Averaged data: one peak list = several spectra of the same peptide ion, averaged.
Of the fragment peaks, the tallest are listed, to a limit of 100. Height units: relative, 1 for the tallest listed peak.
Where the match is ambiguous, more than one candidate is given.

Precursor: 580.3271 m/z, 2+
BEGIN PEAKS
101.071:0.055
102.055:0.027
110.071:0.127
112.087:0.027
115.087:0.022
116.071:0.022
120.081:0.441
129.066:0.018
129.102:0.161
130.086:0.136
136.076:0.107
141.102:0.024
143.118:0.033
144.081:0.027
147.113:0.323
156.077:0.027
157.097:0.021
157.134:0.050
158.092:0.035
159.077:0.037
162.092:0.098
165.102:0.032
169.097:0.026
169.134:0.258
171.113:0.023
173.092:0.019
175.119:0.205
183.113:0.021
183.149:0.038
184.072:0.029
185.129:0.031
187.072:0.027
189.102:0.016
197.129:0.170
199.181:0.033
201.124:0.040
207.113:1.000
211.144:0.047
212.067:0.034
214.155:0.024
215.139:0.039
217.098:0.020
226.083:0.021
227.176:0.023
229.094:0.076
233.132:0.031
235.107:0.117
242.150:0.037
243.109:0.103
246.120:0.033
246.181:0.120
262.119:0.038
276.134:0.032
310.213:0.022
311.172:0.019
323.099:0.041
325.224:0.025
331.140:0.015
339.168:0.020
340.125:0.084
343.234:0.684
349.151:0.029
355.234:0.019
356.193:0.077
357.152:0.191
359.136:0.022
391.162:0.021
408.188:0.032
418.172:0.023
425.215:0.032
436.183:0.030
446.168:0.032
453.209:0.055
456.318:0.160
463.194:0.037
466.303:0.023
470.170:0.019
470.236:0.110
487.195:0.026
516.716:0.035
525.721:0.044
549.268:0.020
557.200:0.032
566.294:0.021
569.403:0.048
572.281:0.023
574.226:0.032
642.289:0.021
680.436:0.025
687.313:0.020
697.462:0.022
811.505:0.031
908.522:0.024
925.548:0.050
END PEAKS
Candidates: {"SFNNQLLPVK": "99%"}
Molecular formula: C53H86N14O15; Share of listed intensity explained: 71%; Bonds covered: 8 of 9; Organism: Escherichia coli
Labelled peaks: imm Q = 101.071, imm F = 120.081, y1-18 = 129.102, y1-17 = 130.086, y1 = 147.113, internal PV-28 = 169.134, internal LP-28 = 183.149, internal PV = 197.129, internal LL-28 = 199.181, a2 = 207.113, internal LP = 211.144, internal QL-28 = 214.155, b2-18 = 217.098, internal LL = 227.176, internal NN = 229.094, b2 = 235.107, internal QL = 242.150, internal NQ = 243.109, y2 = 246.181, internal FN = 262.119, internal LPV = 310.213, y3-18 = 325.224, b3-18 = 331.140, y3 = 343.234, b3 = 349.151, internal QLL = 355.234, internal NQL = 356.193, internal NNQ = 357.152, b4-17 = 446.168, y4 = 456.318, b4 = 463.194, internal NNQL = 470.236, y5 = 569.403, b5-17 = 574.226, y6-17 = 680.436, b6-17 = 687.313, y6 = 697.462, y7 = 811.505, y8-17 = 908.522, y8 = 925.548

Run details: Biological source: Escherichia coli. Precursor fragmentation: HCD.